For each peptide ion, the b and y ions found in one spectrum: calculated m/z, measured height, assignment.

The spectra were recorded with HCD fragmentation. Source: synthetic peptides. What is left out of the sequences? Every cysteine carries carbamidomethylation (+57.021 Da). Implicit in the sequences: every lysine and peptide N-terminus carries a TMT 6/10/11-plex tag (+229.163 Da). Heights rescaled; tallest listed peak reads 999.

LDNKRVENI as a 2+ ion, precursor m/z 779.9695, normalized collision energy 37
343.254 240 b1
458.281 769 b2
494.311 70 y6(2+)
543.345 320 b5(2+)
551.333 999 y7(2+)
592.879 120 b6(2+)
608.846 100 y8(2+)
630.357 80 y5
657.401 569 b7(2+)
714.422 370 b8(2+)
1101.658 440 y7
1216.685 140 y8

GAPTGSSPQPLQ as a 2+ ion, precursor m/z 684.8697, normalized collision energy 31
147.076 430 y1
260.160 150 y2
287.192 10 b1
357.213 999 y3
358.229 190 b2
485.272 10 y4
556.329 60 b4
582.325 120 y5
613.351 60 b5
669.357 10 y6
700.383 160 b6
787.415 579 b7
884.468 10 b8
1011.511 30 y10
1012.526 929 b9
1222.663 60 b11

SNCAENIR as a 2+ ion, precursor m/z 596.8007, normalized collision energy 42
175.119 999 y1
288.203 110 y2
317.202 140 b1
402.246 280 y3
431.245 160 b2
591.276 380 b3
602.326 110 y5
662.313 400 b4
762.356 130 y6
791.356 579 b5
876.399 120 y7
905.398 609 b6
1018.482 140 b7

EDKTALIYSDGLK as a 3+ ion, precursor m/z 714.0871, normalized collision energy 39
359.213 80 b1
376.276 420 y1
416.252 70 b3(2+)
466.776 190 b4(2+)
474.240 250 b2
489.360 80 y2
502.295 829 b5(2+)
546.381 639 y3
558.837 999 b6(2+)
615.379 430 b7(2+)
661.408 140 y4
696.911 110 b8(2+)
740.427 30 b9(2+)
748.440 260 y5
797.940 110 b10(2+)
826.451 50 b11(2+)
834.011 60 y11(2+)
882.993 20 b12(2+)
891.524 20 y12(2+)
911.504 240 y6
932.545 30 b4
1003.582 50 b5
1024.588 70 y7
1116.667 60 b6
1137.672 30 y8
1208.709 20 y9
1229.751 30 b7

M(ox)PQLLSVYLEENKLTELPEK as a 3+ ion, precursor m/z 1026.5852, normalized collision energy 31
376.276 320 y1
377.206 889 b1
474.258 10 b2
505.318 30 y2
602.371 929 y3
708.447 100 y8(2+)
715.455 360 y4
765.469 300 y9(2+)
828.485 110 b5
829.990 260 y10(2+)
844.498 150 y5
894.511 100 y11(2+)
915.517 50 b6
945.545 320 y6
951.053 110 y12(2+)
1010.563 180 b13(2+)
1014.586 70 b7
1032.585 210 y13(2+)
1058.630 200 y7
1067.105 210 b14(2+)
1082.119 90 y14(2+)
1117.629 90 b15(2+)
1125.635 350 y15(2+)
1177.649 50 b8
1182.177 460 y16(2+)
1238.719 470 y17(2+)
1290.733 40 b9
1302.749 20 y18(2+)
1351.275 999 y19(2+)
1419.776 50 b10
1529.930 30 y9
1548.818 30 b11
1658.973 30 y10
1788.016 20 y11